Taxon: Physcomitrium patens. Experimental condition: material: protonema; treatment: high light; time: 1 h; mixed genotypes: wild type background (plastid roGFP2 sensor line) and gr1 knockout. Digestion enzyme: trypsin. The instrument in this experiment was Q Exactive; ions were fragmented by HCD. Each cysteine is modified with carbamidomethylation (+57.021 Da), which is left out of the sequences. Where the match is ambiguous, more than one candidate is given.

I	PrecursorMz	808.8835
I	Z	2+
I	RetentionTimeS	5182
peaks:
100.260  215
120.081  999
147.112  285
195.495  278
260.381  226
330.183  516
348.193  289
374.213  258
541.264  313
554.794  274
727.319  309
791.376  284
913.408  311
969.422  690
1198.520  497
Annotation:
mz,ion
147.112,y1
541.264,y5
727.319,y7
969.422,y10
1198.520,y12
348.193,b3
330.183,b3-H2O
120.081,imm. F
Possible peptides:
#1 LSFATQGGQGEGSYSK: fairly high, 90%
Intensity explained: 68% | Source protein: Uncharacterized protein (LOC112280553, A0A2K1KVS8) | Location: 12-27 | Taxon: Physcomitrium patens | Precursor neutral mass: 1615.752 Da